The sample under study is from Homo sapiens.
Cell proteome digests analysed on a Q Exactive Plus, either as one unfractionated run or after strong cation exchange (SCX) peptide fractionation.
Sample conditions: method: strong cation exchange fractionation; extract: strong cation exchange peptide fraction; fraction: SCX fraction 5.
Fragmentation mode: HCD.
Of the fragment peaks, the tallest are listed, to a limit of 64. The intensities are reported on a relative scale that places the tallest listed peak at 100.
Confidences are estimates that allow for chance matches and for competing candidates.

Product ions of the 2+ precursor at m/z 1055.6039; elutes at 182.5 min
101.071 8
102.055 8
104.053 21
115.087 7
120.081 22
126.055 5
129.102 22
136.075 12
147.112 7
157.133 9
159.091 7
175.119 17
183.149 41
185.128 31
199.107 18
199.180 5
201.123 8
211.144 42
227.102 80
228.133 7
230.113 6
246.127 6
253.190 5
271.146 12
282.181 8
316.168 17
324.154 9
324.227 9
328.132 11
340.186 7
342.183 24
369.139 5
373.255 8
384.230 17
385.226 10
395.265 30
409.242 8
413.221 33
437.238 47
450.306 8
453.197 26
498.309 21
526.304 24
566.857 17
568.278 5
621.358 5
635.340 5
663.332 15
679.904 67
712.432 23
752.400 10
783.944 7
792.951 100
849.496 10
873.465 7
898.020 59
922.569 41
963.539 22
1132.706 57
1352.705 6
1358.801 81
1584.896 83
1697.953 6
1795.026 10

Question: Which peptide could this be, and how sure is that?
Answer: LAMPLPEPEPLPLPLEVVR (near certain)

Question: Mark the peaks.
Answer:
102.055 → immonium E
104.053 → immonium M
157.133 → a2
175.119 → y1
183.149 → internal PL-CO
185.128 → b2
199.107 → internal PE-CO
211.144 → internal PL
227.102 → internal PE
316.168 → b3
324.154 → internal PEP
324.227 → internal LPL
340.186 → internal LPE
342.183 → internal MPL
373.255 → y3
385.226 → a4
413.221 → b4
437.238 → internal PLPE
453.197 → internal PEPE
498.309 → a5
526.304 → b5
566.857 → y10^2+
663.332 → internal PLPEPE
679.904 → y12^2+
712.432 → y6
752.400 → b7
783.944 → y14-H2O^2+
792.951 → y14^2+
849.496 → y15^2+
898.020 → y16^2+
922.569 → y8
963.539 → y17^2+
1132.706 → y10
1358.801 → y12
1584.896 → y14
1795.026 → y16

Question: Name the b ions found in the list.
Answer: b2, b3, b4, b5 and b7.

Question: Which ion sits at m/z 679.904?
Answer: m/z 679.904 is labelled y12^2+, which refers to the last 12 residues (PEPLPLPLEVVR), charge 2+.

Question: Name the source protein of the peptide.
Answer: RNA-binding protein 42 (RBM42, Q9BTD8), residues 288 to 306.